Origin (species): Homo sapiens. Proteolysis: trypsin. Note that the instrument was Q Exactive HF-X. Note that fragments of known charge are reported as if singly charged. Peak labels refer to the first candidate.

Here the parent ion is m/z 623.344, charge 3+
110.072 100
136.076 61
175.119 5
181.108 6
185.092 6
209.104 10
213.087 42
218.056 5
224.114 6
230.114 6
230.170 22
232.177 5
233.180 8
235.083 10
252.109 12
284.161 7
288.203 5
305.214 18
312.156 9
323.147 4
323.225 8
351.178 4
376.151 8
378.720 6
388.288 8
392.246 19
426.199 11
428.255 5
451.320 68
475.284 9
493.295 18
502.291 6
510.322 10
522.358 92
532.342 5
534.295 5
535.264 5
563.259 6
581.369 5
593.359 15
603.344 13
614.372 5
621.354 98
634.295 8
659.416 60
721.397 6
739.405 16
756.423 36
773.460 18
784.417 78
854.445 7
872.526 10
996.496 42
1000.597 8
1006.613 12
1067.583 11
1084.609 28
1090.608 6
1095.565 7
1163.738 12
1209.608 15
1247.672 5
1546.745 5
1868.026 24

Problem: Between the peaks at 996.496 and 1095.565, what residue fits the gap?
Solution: Gap: 99.069 | Match: valine (V) | Residue mass: 99.068

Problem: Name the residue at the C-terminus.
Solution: Residue: lysine (K).

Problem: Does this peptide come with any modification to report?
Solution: Yes - a TMTpro tag on the N-terminus and a TMTpro tag on K11.

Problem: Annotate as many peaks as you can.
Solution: 110.072 is imm. H, 136.076 is imm. Y, 181.108 is internal HA-CO, 185.092 is internal PD-CO, 209.104 is internal HA, 213.087 is internal PD, 224.114 is internal NH-CO, 230.114 is internal TQ, 252.109 is internal NH, 305.214 is intact tag, 312.156 is internal PDV, 323.147 is internal NHA, 351.178 is internal VNH, 376.151 is internal YPD, 378.720 is y4-NH3^2, 392.246 is b1, 426.199 is internal PDVN, 428.255 is y5-NH3^2, 451.320 is y1, 475.284 is b2-H2O, 493.295 is b2, 522.358 is y2, 534.295 is y7-NH3^2, 563.259 is internal PDVNH, 593.359 is a3, 603.344 is b3-H2O, 621.354 is b3, 634.295 is internal PDVNHA, 659.416 is y3, 756.423 is a4, 773.460 is y4, 784.417 is b4, 872.526 is y5, 996.496 is b6, 1067.583 is y7-NH3, 1084.609 is y7, 1095.565 is b7, 1209.608 is b8, 1247.672 is y8, 1868.026 is parent

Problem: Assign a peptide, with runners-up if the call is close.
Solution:
#1 (tmtpro)-STQYPDVNHAK(tmtpro), 99%

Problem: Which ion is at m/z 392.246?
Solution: The ion at m/z 392.246 is b1, corresponding to the first residue (S), charge 1+.

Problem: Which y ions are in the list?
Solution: y1, y2, y3, y4, y5, y7 and y8.